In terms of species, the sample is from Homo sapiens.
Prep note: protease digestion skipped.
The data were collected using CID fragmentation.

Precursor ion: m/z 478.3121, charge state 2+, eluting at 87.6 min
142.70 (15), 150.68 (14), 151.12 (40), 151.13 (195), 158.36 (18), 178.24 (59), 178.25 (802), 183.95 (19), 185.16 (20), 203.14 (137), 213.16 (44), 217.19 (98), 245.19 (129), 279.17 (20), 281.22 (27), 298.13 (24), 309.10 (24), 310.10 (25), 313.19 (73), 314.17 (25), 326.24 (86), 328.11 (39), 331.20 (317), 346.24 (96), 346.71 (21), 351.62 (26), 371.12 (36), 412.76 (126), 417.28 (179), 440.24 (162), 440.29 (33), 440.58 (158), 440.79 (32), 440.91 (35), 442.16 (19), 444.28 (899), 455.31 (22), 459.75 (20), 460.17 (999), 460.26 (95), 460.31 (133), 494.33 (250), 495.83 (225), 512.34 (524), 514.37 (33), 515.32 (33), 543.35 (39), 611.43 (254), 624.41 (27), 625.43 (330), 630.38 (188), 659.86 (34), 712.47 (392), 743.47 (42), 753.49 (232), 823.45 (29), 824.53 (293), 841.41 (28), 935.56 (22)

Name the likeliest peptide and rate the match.
VLISVLQAI
Match probability: 0.99
Other contenders: none in contention

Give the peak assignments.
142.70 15 ?
150.68 14 ?
151.12 40 ?
151.13 195 ?
158.36 18 ?
178.24 59 ?
178.25 802 ?
183.95 19 ?
185.16 20 a(2)
203.14 137 y(2)
213.16 44 b(2)
217.19 98 ?
245.19 129 ?
279.17 20 ?
281.22 27 ?
298.13 24 ?
309.10 24 ?
310.10 25 ?
313.19 73 y(3)-H2O
314.17 25 y(3)-NH3
326.24 86 b(3)
328.11 39 ?
331.20 317 y(3)
346.24 96 ?
346.71 21 ?
351.62 26 ?
371.12 36 ?
412.76 126 ?
417.28 179 ?
440.24 162 ?
440.29 33 ?
440.58 158 ?
440.79 32 ?
440.91 35 ?
442.16 19 ?
444.28 899 y(4)
455.31 22 ?
459.75 20 ?
460.17 999 ?
460.26 95 ?
460.31 133 ?
494.33 250 b(5)-H2O
495.83 225 ?
512.34 524 b(5)
514.37 33 ?
515.32 33 ?
543.35 39 y(5)
611.43 254 ?
624.41 27 ?
625.43 330 b(6)
630.38 188 y(6)
659.86 34 ?
712.47 392 ?
743.47 42 y(7)
753.49 232 b(7)
823.45 29 ?
824.53 293 b(8)
841.41 28 ?
935.56 22 ?